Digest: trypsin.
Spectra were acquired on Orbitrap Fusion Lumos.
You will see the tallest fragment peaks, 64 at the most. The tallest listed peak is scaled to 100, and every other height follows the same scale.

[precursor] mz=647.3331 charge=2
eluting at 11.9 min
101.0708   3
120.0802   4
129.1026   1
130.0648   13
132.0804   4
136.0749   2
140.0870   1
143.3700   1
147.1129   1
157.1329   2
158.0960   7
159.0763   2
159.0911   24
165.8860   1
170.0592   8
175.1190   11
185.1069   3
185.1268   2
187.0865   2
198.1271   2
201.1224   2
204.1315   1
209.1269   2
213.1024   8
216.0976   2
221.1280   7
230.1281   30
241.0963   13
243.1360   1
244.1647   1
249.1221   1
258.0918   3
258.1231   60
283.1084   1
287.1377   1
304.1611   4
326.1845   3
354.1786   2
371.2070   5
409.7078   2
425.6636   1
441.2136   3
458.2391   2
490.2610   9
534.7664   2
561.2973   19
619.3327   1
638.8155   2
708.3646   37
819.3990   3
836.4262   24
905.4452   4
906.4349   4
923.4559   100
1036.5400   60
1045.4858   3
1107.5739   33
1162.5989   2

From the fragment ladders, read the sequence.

Taking the precursor at m/z 647.3331 with its charge of 2+, we get a neutral mass of 1292.652 Da.

y series read C-terminus first; origin at water plus a proton (19.018):
y1 175.1190: +156.1012 = R
y2 304.1611: +129.0421 = E
y4 490.2610: +186.0999 = a gap that fits S + V (order open)
y5 561.2973: +71.0363 = A
y6 708.3646: +147.0673 = F
y7 836.4262: +128.0616 = Q
y8 923.4559: +87.0297 = S
y9 1036.5400: +113.0841 = L/I
y10 1107.5739: +71.0339 = A
End of the y ladder to MH+: 186.09 = W

b ladder from the N-terminus, baseline proton = 1.007:
b2 258.1231: +257.1158 = a gap that fits A + W, or E + Q (order open)
b3 371.2070: +113.0839 = L/I
b4 458.2391: +87.0321 = S

These singly charged ions give only part of the sequence: WALSQFA[186.0999 Da]ER. Each L may be isoleucine.

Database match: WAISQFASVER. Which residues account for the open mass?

186.0999 = SV (calculated 186.100)
Calculated mass 1292.651 Da; observed 1292.652 Da.

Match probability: 99%
Ion assignments: {"923.4559": "y8", "1036.5400": "y9", "258.1231": "b2", "708.3646": "y6", "1107.5739": "y10", "230.1281": "a2", "159.0911": "Imm-W", "836.4262": "y7", "561.2973": "y5", "175.1190": "y1", "490.2610": "y4", "371.2070": "b3", "905.4452": "y8-H2O", "120.0802": "Imm-F", "906.4349": "y8-NH3", "304.1611": "y2", "819.3990": "y7-NH3", "101.0708": "Imm-Q", "638.8155": "precursor-NH3^2", "458.2391": "b4", "157.1329": "int(AI-CO)", "185.1268": "int(AI)", "409.7078": "y7-H2O^2", "216.0976": "int(SQ)", "201.1224": "int(IS)", "159.0763": "int(AS)", "287.1377": "y2-NH3"}